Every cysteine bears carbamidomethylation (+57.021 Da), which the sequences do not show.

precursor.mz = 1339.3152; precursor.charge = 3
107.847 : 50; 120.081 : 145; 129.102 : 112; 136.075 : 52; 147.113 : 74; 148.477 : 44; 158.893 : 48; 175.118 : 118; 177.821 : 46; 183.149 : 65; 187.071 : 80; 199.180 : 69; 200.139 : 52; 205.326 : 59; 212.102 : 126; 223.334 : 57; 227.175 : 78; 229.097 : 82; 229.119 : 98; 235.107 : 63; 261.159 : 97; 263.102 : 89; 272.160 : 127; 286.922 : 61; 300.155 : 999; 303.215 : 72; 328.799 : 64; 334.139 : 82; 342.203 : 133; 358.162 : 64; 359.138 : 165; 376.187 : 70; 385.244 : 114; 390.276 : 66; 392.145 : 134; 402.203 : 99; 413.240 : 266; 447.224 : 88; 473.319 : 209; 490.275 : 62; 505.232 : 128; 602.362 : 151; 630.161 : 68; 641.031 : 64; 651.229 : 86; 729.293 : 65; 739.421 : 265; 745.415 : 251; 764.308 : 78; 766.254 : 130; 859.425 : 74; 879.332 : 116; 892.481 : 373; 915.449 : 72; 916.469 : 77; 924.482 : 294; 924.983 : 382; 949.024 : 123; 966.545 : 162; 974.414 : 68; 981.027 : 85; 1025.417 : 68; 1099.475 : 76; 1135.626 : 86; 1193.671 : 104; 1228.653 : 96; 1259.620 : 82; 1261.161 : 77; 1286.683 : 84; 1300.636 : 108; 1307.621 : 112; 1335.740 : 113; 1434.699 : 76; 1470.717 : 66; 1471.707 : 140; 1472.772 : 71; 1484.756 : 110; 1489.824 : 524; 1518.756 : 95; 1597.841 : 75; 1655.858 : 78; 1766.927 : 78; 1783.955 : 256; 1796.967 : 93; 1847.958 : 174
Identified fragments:
147.113	y1 +K
303.215	y2 +R
473.319	y4 +GL
602.362	y5 +E
739.421	y6 +H
966.545	y8 +NL
1193.671	y10 +NL
1335.740	y12 +AA
1489.824	y14 +PG
745.415	y14 2+
1847.958	y18
924.482	y18 2+
981.027	y19 2+ +L
187.071	b2 +AD
300.155	b3 +L
413.240	b4 +L
129.102	y1-H2O
200.139	y3-NH3 2+
1783.955	y18-CH4SO
892.481	y18-CH4SO 2+
949.024	y19-CH4SO 2+
272.160	a3
385.244	a4
199.180	int. LL-CO
212.102	int. PGG
227.175	int. LL
229.119	int. DL
235.107	int. FS
261.159	int. LF
263.102	int. FD
342.203	int. DLL
358.162	int. DEI
359.138	int. PGGM[Oxidation]
376.187	int. LFD
392.145	int. FDE
505.232	int. LFDE
120.081	imm. F
924.983	y18 2+ isotope
Candidate: ADLLFDEIDDFSDADILM[Oxidation]LPGGM[Oxidation]PGAANLNLHEGLRK, good
Modified residues: oxidation on M18 and oxidation on M23
Error: -2.6 ppm
Cleavages seen: 14 of 36
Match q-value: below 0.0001
Precursor neutral mass: 4014.924 Da
Residues the ladder does not order: A1-D2, F5-M18, P20-M23, P24-G25, N28-L29, N30-L31, G34-L35

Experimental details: Sampled organism(s): Prevotella intermedia ATCC 25611 = DSM 20706. Sample conditions: strain: ATCC 25611; medium: brain-heart infusion and tryptic soy broth with hemin, vitamin K and cysteine; time: 24 h growth. Digestion of the proteins employed trypsin. Acquired on Orbitrap Fusion Lumos.